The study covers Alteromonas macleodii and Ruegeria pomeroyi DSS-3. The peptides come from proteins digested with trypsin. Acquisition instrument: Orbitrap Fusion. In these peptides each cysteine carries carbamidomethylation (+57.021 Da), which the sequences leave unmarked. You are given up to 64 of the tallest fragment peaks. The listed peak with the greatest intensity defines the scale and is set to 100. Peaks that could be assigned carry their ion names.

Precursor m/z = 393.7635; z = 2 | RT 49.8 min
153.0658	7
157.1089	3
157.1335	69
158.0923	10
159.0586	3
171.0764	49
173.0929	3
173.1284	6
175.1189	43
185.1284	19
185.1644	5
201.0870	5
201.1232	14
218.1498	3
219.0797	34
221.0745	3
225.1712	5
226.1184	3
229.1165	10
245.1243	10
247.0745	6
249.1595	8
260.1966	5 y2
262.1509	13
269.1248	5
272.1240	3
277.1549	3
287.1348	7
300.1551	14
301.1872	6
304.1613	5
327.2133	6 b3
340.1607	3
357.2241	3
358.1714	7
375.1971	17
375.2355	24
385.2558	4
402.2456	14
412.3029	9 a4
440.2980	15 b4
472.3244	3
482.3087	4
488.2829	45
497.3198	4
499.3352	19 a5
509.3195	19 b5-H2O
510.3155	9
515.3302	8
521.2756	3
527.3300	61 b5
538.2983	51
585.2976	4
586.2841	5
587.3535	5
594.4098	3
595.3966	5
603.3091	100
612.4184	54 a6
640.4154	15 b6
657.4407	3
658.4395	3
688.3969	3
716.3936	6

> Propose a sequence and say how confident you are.
RLGLSIK
Reliability: highly likely, 95%

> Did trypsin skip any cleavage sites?
Missed sites: 1, after R1.

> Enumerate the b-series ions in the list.
b3, b4, b5 and b6.